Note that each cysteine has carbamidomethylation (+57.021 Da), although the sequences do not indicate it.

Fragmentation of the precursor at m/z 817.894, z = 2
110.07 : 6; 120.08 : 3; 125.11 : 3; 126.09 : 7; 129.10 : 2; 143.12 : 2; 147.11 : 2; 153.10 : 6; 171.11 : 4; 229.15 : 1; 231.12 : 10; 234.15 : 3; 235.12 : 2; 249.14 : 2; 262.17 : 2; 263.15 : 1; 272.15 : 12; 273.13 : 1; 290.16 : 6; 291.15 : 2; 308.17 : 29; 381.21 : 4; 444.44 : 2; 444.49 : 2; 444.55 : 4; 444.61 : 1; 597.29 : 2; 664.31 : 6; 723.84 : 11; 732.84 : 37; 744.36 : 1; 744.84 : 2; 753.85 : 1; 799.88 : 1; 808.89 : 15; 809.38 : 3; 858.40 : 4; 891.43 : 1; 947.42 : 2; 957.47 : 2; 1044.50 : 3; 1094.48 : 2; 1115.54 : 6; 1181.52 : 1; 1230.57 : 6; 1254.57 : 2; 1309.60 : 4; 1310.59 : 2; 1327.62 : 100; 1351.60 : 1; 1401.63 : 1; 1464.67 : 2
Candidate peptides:
#1 [+42.0106]-KHPDASVNFSEFSK 99%
Mods: acetylation on the N-terminus; Share of listed intensity explained: 81%; Organism: Homo sapiens
Marked peaks: y1 147.11; y2 234.15; y3 381.21; y5 597.29; y6 744.36; y7 858.40; y8 957.47; y9 1044.50; y10 1115.54; y11 1230.57; y12 1327.62; y12²⁺ 664.31; y13 1464.67; y13²⁺ 732.84; b1 171.11; b2 308.17; b8 891.43; b11 1254.57; b12 1401.63; b13²⁺ 744.84; y1-H2O 129.10; y12-H2O 1309.60; y12-NH3 1310.59; y13-H2O²⁺ 723.84; b2-H2O 290.16; b2-NH3 291.15; a1 143.12; parent-H2O²⁺ 808.89; parent-NH3²⁺ 809.38; internal-HP 235.12; immonium H 110.07; immonium F 120.08

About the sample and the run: Sample from Homo sapiens. The digest was prepared with trypsin. Fragmented by HCD.